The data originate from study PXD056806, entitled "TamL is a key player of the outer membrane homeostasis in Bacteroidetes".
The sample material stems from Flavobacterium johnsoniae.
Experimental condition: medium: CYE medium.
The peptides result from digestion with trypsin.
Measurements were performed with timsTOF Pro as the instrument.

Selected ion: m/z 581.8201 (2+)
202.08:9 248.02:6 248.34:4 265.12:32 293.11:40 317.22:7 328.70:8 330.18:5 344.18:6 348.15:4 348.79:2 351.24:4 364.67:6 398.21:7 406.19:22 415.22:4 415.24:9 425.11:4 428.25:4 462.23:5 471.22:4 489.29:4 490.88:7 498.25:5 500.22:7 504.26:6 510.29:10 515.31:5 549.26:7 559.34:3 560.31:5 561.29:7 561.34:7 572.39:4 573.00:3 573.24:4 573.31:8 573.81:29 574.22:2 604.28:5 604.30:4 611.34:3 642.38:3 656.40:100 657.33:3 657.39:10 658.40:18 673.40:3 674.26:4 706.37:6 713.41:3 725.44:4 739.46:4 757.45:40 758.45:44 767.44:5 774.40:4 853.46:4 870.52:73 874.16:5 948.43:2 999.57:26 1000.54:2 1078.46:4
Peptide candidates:
1. YEITPLEGLK | 0.99
Formula: C54H87N11O17 | Precursor error: -2.1 ppm | Cleavages seen: 6 of 9 | Neutral mass: 1161.626 Da | Residues the ladder does not order: L6-E7, G8-K10
Peak labels:
a2+: 265.12
b2+: 293.11
y3+: 317.22
y6++: 328.70
int. EIT: 344.18
b3+: 406.19
y4-H2O+: 428.25
y5+: 559.34
precursor-NH3++: 573.31
b5+: 604.30
y6+: 656.40
y7+: 757.45
y8+: 870.52
y9+: 999.57